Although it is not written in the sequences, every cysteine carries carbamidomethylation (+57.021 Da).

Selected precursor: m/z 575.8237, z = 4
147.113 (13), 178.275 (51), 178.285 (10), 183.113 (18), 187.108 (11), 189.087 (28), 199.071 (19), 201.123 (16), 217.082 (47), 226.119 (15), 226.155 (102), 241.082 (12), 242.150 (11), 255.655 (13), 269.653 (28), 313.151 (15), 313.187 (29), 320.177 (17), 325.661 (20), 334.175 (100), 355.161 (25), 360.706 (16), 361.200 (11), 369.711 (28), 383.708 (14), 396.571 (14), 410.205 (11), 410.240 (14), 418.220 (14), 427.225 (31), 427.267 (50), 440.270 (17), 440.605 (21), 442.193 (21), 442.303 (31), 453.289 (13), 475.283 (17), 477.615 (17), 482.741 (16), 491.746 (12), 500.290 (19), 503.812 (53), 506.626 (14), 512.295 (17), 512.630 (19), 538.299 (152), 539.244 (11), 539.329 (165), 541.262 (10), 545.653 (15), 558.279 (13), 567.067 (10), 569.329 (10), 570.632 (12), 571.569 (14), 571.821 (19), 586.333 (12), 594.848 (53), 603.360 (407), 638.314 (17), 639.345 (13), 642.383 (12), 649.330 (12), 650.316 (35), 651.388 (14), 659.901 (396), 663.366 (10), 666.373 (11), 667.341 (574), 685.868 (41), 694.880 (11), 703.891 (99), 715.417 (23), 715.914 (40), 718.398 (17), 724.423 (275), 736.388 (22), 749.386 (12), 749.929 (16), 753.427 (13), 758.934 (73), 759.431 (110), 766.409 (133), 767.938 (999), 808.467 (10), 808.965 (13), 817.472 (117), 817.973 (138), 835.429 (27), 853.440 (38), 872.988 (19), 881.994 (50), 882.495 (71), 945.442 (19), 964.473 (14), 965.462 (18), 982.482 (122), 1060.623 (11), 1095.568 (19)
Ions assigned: 147.113 y1, 453.289 y7^2+, 503.812 y8^2+, 539.329 y9^2+, 603.360 y10^2+, 659.901 y11^2+, 440.270 y11^3+, 724.423 y12^2+, 767.938 y13^2+, 512.295 y13^3+, 817.472 y14^2+, 881.994 y15^2+, 663.366 y17^3+, 226.155 b2, 313.187 b3, 410.240 b4, 538.299 b5, 269.653 b5^2+, 667.341 b6, 334.175 b6^2+, 766.409 b7, 383.708 b7^2+, 853.440 b8, 427.225 b8^2+, 982.482 b9, 491.746 b9^2+, 1095.568 b10, 187.108 y2-17, 1060.623 y9-17, 594.848 y10-17^2+, 651.388 y11-17^2+, 715.417 y12-18^2+, 715.914 y12-17^2+, 758.934 y13-18^2+, 759.431 y13-17^2+, 808.467 y14-18^2+, 808.965 y14-17^2+, 872.988 y15-18^2+, 649.330 b6-18, 650.316 b6-17, 325.661 b6-17^2+, 749.386 b7-17, 835.429 b8-18, 418.220 b8-18^2+, 964.473 b9-18, 965.462 b9-17, 482.741 b9-18^2+, 639.345 a6, 571.569 parent-17^4+, 189.087 int SE-28, 199.071 int SE-18, 217.082 int SE, 226.119 int PQ, 242.150 int LQ, 313.151 int SPQ, 355.161 int PQE, 410.205 int PSPQ, 442.193 int SPQE, 539.244 int PSPQE, 541.262 int PQEVS, 638.314 int PSPQEV, 440.605 y11^3+ isotope, 512.630 y13^3+ isotope, 571.821 parent-17^4+ isotope, 817.973 y14^2+ isotope, 882.495 y15^2+ isotope
Ranked matches:
  KPSPQEVSELQATYRLLRGK 99%
Monoisotopic mass: 2299.2648 Da | Mass error: +0.4 ppm | Bond coverage: 13 of 19 | Protein: Activating signal cointegrator 1 (TRIP4, Q15650) | Position in protein: 475-494 | Neutral mass: 2299.266 Da

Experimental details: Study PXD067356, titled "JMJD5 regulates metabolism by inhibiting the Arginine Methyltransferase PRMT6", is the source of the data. Species listed for the study: Homo sapiens and Mus musculus. Sample conditions: genotype: JMJD5 wild type. Protease used: trypsin. Which instrument and fragmentation? Orbitrap Fusion Lumos and HCD.